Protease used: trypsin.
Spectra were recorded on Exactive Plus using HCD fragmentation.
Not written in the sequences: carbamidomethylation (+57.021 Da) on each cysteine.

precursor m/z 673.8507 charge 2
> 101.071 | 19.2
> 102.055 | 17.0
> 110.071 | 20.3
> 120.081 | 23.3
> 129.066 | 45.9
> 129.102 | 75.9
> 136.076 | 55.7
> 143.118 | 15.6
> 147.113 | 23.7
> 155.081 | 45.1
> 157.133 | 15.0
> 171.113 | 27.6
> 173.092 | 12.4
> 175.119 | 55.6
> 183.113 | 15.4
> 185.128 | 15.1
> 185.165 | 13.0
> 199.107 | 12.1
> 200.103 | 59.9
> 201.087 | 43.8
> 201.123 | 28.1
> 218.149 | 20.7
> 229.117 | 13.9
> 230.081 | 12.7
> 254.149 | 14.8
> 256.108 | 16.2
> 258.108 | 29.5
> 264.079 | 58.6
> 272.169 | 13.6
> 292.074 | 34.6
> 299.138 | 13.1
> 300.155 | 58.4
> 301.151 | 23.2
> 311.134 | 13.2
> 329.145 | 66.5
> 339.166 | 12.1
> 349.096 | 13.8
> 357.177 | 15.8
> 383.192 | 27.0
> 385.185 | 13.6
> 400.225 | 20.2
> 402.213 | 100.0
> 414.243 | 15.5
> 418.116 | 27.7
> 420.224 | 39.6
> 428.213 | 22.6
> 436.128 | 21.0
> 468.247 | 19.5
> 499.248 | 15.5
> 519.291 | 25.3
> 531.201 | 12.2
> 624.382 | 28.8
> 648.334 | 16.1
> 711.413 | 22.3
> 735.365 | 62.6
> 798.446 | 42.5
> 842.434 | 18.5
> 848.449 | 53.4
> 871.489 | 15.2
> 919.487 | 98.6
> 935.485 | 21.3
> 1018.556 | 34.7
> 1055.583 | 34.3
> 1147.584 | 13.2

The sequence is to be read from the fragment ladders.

Precursor neutral mass is 1345.687 Da (m/z 673.8507, charge state 2+).

Series: y; read from: C-terminus; start: water plus a proton (19.018):
y1 147.113: +128.095 = K
y2 218.149: +71.036 = A
y 420.224: +202.075 = a gap that could be A + M, or D + S
y 519.291: +99.067 = V
y 648.334: +129.043 = E
y 735.365: +87.031 = S
y 848.449: +113.084 = L/I
y 919.487: +71.038 = A
y 1018.556: +99.069 = V
MH+ - last y ion: 328.14 = residues left unassigned

b series, read from the N-terminus, beginning at a proton (1.007):
b 129.066: +128.059 = a gap that could be Q, or A + G
b 200.103: +71.037 = A
b 329.145: +129.042 = E
b 428.213: +99.068 = V
b 499.248: +71.035 = A

What the steps support is <gap 128.059>AEVALSEV<gap 202.075>AK; they leave the rest open. L stands for leucine or isoleucine, which have the same mass.

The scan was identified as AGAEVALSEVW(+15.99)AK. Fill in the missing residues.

128.059 = AG (calculated 128.059)
202.075 = W(+15.99) (calculated 202.074)
Its calculated mass is 1345.688 Da, and the precursor gives 1345.687.

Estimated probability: 90%
Fragment annotation:
101.071 a2
102.055 imm(E)
129.066 b2
129.102 y1-H2O
147.113 y1
200.103 b3
201.123 y2-NH3
218.149 y2
258.108 GAE internal
300.155 AEV internal
301.151 a4
311.134 b4-H2O
329.145 b4
357.177 GAEV internal
402.213 y3-H2O
420.224 y3
428.213 b5
499.248 b6
519.291 y4
648.334 y5
735.365 y6
848.449 y7
919.487 y8
1018.556 y9